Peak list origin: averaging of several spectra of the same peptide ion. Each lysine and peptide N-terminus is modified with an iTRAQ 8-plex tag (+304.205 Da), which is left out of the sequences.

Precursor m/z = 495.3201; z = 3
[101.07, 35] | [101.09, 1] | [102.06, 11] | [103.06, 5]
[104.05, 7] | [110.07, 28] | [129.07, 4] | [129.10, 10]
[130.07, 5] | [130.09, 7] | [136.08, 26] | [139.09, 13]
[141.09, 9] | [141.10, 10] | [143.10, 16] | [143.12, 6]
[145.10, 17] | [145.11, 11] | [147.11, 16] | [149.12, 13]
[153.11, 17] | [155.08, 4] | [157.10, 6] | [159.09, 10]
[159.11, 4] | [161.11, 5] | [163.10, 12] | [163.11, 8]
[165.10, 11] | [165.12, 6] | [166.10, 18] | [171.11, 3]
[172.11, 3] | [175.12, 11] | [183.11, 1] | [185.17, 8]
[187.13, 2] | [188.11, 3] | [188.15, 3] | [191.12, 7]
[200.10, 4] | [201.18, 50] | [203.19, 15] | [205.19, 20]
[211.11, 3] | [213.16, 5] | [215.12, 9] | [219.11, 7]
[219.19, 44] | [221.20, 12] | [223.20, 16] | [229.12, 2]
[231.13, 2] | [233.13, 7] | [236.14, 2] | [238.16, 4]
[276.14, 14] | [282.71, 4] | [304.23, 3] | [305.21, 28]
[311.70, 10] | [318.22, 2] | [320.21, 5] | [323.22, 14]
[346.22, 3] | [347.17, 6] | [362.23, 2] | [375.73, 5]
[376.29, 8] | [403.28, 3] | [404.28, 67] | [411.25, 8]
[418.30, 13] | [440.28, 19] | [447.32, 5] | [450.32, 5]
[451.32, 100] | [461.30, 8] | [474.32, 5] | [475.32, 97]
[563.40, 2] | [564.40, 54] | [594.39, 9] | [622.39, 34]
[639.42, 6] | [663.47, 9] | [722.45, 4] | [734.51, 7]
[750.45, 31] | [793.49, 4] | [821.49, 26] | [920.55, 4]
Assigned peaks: 451.32 -> y(1) | 564.40 -> y(2) | 282.71 -> y(2)++ | 663.47 -> y(3) | 734.51 -> y(4) | 404.28 -> b(1) | 475.32 -> b(2) | 622.39 -> b(3) | 750.45 -> b(4) | 821.49 -> b(5) | 920.55 -> b(6) | 376.29 -> a(1) | 447.32 -> a(2) | 594.39 -> a(3) | 722.45 -> a(4) | 793.49 -> a(5) | 347.17 -> AFQ internal | 101.07 -> Q immonium | 305.21 -> cleaved tag
Proposed sequence: VAFQAVIK
Reliability: 0.99
Modified residues: only the fixed ones
Chemical formula: C56[13C]14H118N16[15N]2O16
Theoretical neutral mass: 1482.9384 Da
Intensity explained: 44%
Backbone bonds with an ion: 7 of 7
Order not fixed by the main ion series: none

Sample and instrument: The biological material was derived from Escherichia coli. The experiment used HCD for fragmentation.